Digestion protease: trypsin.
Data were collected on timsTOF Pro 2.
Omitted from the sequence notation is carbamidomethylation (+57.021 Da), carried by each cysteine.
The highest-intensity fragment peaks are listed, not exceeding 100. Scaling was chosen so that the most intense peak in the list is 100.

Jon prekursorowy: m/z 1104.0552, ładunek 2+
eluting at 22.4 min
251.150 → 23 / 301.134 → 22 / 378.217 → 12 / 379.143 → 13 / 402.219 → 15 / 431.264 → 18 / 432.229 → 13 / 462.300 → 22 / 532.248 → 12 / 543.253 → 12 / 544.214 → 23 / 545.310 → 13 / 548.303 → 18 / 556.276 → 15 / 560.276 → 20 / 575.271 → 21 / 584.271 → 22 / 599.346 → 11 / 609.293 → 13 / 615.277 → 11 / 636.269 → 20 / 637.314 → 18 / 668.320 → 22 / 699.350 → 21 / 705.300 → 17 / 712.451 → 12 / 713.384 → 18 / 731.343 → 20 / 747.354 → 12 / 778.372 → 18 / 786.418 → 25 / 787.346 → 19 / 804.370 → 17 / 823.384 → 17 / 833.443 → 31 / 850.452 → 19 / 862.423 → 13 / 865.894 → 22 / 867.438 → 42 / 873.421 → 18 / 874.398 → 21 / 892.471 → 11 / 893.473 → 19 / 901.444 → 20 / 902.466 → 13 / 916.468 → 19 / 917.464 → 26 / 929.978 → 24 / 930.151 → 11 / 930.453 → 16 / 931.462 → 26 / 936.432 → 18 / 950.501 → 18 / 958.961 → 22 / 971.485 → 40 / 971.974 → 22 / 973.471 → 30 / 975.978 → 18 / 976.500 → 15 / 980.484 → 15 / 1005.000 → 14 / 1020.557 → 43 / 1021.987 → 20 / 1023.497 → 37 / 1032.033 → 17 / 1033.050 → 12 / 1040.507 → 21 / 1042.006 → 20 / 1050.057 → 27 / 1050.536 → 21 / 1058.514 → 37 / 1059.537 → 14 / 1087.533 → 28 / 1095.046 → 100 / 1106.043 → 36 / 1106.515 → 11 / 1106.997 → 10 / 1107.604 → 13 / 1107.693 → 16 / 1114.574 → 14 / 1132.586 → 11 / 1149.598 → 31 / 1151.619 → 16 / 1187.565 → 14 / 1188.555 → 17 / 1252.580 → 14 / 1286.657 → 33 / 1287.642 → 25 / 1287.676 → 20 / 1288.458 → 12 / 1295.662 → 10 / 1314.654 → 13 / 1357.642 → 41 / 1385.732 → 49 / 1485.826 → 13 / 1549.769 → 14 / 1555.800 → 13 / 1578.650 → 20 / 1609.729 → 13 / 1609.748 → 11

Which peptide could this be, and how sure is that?
  GSLFACSVVHEGLHNHLTTK [0.99]

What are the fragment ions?
462.300 y4, 599.346 y5, 713.384 y6, 850.452 y7, 1020.557 y9, 1149.598 y10, 1286.657 y11, 1385.732 y12, 786.418 y14(2+), 1032.033 y18(2+), 636.269 b6, 1058.514 b10, 1187.565 b11, 1357.642 b13, 873.421 b16(2+), 980.484 b18(2+), 1132.586 y10-NH3, 1023.497 y18-NH3(2+), 705.300 b7-H2O, 804.370 b8-H2O, 1040.507 b10-H2O, 971.485 b18-H2O(2+), 971.974 b18-NH3(2+), 1021.987 b19-H2O(2+), 1095.046 prec-H2O(2+), 379.143 int(FAC)

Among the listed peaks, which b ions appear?
b6, b10, b11, b13, b16 and b18.

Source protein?
Ig-like domain-containing protein (Q9D8L4), residues 446 to 465; the same sequence is also encoded elsewhere (other genes: 3).

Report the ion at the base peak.
At m/z 1095.046 the ion is prec-H2O(2+), which denotes the whole peptide after loss of water.

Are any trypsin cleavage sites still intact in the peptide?
There are none.